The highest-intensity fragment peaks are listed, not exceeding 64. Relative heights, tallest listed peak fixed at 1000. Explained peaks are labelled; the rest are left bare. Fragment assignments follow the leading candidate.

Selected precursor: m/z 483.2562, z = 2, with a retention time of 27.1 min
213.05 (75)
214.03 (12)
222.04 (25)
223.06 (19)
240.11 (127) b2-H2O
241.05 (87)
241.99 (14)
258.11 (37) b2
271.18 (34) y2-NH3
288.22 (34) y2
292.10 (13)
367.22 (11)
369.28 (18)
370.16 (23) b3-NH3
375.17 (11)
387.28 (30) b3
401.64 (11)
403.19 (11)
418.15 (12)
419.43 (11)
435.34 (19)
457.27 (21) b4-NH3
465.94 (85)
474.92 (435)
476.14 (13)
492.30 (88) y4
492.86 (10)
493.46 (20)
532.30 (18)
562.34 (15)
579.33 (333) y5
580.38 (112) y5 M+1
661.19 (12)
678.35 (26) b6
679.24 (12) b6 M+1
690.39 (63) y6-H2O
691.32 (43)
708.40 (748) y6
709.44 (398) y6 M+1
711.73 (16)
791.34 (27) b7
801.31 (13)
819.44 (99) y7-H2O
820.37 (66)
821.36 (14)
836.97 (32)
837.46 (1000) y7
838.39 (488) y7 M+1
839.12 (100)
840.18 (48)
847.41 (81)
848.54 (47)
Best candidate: KEESGFLR
Chance of being right: 99%
Competing matches: none close
Monoisotopic mass: 964.4978 Da; Precursor error: +0.1 ppm; Intensity explained: 72%; Bonds covered: 6 of 7; Cleavage: one end was not made by the enzyme; Stretches of unproven order: G5-F6

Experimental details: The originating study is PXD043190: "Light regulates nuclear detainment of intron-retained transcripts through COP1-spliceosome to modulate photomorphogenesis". Taxon: Arabidopsis thaliana. Enzyme used for proteolysis: trypsin. Instrument: Orbitrap Fusion (fragmentation by HCD). Fragment tolerance: 0.5 m/z.